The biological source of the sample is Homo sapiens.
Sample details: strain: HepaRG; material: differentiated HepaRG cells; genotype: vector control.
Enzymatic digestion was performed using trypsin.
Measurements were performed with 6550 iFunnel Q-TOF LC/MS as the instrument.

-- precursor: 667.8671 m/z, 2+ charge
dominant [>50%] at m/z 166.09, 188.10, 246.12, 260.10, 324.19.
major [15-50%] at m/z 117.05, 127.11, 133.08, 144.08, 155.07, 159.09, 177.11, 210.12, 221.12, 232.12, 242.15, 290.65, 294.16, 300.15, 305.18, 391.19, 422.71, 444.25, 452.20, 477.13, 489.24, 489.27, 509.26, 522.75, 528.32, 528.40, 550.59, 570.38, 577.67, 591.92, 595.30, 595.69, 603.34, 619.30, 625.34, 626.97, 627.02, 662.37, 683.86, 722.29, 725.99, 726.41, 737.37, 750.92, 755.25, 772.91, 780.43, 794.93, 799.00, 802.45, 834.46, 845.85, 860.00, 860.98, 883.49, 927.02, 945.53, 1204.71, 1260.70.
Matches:
1. (+43.01)-SFLLDLLNATGK [unlikely, 35%]
Observed mass: 1333.720 Da
Peak identities: 305.18 is y3, 603.34 is y6, 1204.71 is y11, 391.19 is b3, 619.30 is b5, 260.10 is b2-H2O